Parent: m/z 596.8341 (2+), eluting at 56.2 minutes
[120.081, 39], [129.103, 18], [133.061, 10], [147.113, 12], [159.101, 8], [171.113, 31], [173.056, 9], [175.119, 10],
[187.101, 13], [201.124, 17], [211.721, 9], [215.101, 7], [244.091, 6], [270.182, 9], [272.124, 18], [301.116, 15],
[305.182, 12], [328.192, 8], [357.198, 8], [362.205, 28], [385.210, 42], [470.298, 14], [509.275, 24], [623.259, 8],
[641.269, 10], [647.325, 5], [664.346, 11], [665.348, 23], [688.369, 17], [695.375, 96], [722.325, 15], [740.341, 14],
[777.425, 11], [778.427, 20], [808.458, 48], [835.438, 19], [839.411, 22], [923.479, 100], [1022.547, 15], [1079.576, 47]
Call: LGVDIVSFGGTK (confidence 0.99)
Chemical formula: C54H89N13O17 | Monoisotopic mass: 1191.6499 Da | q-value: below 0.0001 | Source protein: L-threonine aldolase (BruAb2_0052, Q57A31) | Location: 193-204 | Observed mass: 1191.654 Da | Order not fixed by the main ion series: V6-S7, G10-T11
Assigned peaks: 120.081 [imm. F], 129.103 [y1-H2O+], 147.113 [y1+], 171.113 [b2+], 215.101 [VD internal], 270.182 [b3+], 272.124 [GVD internal], 305.182 [y3+], 362.205 [y4+], 385.210 [b4+], 509.275 [y5+], 695.375 [y7+], 808.458 [y8+], 923.479 [y9+], 1022.547 [y10+], 1079.576 [y11+]
Another precursor seems to contribute: TEWHSVVIFNENLAK, 3+, precursor 596.31. Ions: 641.269 [b5+], 688.369 [y6+], 740.341 [b6+], 835.438 [y7+], 839.411 [b7+]

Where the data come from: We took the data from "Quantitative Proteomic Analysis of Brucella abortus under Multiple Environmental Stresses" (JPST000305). The biological material was derived from Brucella abortus. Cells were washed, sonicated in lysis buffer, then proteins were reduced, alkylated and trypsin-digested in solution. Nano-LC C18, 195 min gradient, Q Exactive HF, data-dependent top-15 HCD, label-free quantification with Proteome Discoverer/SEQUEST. Sample conditions: strain: 104-M; material: cells. Cleaved with trypsin.